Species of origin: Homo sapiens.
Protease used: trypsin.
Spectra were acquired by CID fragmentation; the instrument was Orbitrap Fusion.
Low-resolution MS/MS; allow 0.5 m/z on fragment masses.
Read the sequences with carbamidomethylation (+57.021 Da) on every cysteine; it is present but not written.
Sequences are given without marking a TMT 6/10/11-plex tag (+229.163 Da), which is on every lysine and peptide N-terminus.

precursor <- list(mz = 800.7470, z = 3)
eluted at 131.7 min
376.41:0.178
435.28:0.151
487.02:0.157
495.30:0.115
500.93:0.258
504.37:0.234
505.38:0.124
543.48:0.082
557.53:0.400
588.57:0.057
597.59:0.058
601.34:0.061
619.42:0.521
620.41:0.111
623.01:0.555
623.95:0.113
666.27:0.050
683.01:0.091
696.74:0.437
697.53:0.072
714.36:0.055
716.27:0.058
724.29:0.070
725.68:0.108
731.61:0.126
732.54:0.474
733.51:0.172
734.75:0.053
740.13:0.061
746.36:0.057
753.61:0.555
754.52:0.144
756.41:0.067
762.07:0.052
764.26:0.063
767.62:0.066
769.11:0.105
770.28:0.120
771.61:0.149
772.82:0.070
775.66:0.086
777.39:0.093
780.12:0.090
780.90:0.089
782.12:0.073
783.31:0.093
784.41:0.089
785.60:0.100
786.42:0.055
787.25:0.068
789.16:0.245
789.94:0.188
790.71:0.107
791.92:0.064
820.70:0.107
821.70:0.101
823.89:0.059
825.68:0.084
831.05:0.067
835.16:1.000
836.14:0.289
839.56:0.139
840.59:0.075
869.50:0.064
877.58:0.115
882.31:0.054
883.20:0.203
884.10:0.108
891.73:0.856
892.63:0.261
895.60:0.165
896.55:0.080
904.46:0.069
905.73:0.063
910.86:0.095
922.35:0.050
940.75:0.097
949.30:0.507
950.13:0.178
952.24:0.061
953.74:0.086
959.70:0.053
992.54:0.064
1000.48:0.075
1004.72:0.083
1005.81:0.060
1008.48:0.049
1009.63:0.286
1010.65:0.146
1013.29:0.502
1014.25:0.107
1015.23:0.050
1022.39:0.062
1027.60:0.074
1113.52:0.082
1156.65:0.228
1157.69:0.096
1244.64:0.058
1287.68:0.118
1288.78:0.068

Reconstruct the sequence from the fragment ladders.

Precursor m/z 800.7470, charge 3+, neutral mass 2399.219 Da.

Reading from the C-terminal end, the y series starts at water plus a proton (19.018):
y1 376.41: +357.39 = K(+229.16)
y2 504.37: +127.96 = Q
y3 619.42: +115.05 = D
y4 732.54: +113.12 = L/I
y5 895.60: +163.06 = Y
y6 1009.63: +114.03 = N
y7 1156.65: +147.02 = F
y8 1287.68: +131.03 = M
From: last y ion; to: whole peptide (MH+); difference: 1112.55 = an unresolved gap

b ions: N-terminus first, starting mass one proton (1.007):
b2 495.30: +494.29 = maybe H + Q, after taking off the terminal +229.16; order not shown
b? 869.50: +374.20 = an unresolved gap
b? 1000.48: +130.98 = M
b? 1244.64: +244.16 = maybe D + E, or F + P, or L/I + M, or M(+15.99) + P; order not shown

Across the two ladders, b 1000.48 to the complement of y 1287.68: 113.07 = L/I

So far the sequence reads <gap 494.29><gap 374.20>MLMFNYLDQK, with masses in place of the unread parts. L stands for leucine or isoleucine, which have the same mass.

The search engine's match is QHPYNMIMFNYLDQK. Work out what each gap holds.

The gap of 494.29 is [TMT6plex]-QH, calculated 494.280.
The gap of 374.20 is PYN, calculated 374.159.
Whole peptide: calculated 2399.217 Da, measured 2399.219.

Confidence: 0.99
Labelled peaks: 376.41 (y1), 435.28 (b5^2+), 495.30 (b2), 500.93 (b6^2+), 504.37 (y2), 557.53 (b7^2+), 601.34 (y3-18), 619.42 (y3), 620.41 (y3 isotope), 623.01 (b8^2+), 696.74 (b9^2+), 732.54 (y4), 733.51 (y4 isotope), 753.61 (b10^2+), 835.16 (b11^2+), 869.50 (b5), 877.58 (y5-18), 891.73 (b12^2+), 895.60 (y5), 896.55 (y5 isotope), 949.30 (b13^2+), 953.74 (y13^2+), 1000.48 (b6), 1009.63 (y6), 1010.65 (y6 isotope), 1013.29 (b14^2+), 1156.65 (y7), 1157.69 (y7 isotope), 1244.64 (b8), 1287.68 (y8), 1288.78 (y8 isotope)